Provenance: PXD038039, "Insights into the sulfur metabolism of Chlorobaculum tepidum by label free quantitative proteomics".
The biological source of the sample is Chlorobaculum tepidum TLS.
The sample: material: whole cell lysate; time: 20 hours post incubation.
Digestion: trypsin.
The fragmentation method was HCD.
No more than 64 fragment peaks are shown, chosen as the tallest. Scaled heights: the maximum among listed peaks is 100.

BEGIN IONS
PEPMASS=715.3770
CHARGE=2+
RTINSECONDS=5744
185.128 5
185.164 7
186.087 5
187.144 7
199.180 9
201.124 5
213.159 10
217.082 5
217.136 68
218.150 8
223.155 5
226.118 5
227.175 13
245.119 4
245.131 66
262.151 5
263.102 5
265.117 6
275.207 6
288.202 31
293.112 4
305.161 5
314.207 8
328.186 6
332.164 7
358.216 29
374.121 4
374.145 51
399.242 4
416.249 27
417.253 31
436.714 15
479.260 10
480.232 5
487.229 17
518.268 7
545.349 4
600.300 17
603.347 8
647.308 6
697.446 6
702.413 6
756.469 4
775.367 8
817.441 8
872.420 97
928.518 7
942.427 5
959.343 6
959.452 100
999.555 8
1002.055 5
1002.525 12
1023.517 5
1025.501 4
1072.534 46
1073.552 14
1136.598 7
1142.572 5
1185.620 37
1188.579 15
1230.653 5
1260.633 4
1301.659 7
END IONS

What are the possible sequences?
MILLSPQEQQSR (99%)

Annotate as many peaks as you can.
199.180 IL-CO internal, 201.124 LS internal, 217.136 a2, 226.118 PQ internal, 227.175 IL internal, 245.131 b2, 262.151 y2, 314.207 LLS internal, 358.216 b3, 436.714 y7++, 480.232 y8++, 518.268 y4, 647.308 y5, 775.367 y6, 872.420 y7, 942.427 y8-NH3, 959.452 y8, 1023.517 b9-NH3, 1072.534 y9, 1185.620 y10

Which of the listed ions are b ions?
b2 and b3.

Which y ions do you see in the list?
y2, y4, y5, y6, y7, y8, y9 and y10.

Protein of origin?
3-deoxy-D-manno-octulosonate 8-phosphate phosphatase KdsC (CT0824, Q8KE66), residues 1 to 12.